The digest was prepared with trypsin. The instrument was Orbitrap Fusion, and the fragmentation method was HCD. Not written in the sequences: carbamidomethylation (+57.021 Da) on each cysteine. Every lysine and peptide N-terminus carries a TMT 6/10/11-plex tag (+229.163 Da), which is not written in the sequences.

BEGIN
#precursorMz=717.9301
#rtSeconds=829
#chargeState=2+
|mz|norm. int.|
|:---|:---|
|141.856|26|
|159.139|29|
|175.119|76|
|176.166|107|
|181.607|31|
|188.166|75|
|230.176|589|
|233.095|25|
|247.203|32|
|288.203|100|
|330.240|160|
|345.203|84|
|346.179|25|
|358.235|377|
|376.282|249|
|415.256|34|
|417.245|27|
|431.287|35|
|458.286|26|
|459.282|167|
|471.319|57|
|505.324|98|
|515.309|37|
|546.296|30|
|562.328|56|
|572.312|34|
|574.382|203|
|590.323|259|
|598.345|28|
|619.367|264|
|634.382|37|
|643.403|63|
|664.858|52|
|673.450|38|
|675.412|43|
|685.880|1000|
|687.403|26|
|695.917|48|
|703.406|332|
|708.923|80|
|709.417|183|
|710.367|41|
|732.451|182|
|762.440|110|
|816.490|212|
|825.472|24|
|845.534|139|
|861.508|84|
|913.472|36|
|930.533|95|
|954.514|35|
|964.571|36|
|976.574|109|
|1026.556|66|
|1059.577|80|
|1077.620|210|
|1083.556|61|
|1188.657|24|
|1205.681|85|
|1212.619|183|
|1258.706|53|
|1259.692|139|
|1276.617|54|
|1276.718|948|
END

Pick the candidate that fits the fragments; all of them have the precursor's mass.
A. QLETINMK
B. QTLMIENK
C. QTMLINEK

The answer is C. Matched b and y fragment ions: 5 for A, 10 for B and 14 for C.

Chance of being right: 99%
Peak assignments:
m/z 233.095: int. TM
m/z 330.240: a1
m/z 358.235: b1
m/z 376.282: y1
m/z 431.287: a2
m/z 459.282: b2
m/z 505.324: y2
m/z 562.328: a3
m/z 572.312: b3-18
m/z 590.323: b3
m/z 619.367: y3
m/z 675.412: a4
m/z 703.406: b4
m/z 708.923: precursor-18^2+
m/z 709.417: precursor-17^2+
m/z 732.451: y4
m/z 816.490: b5
m/z 845.534: y5
m/z 930.533: b6
m/z 976.574: y6
m/z 1059.577: b7
m/z 1077.620: y7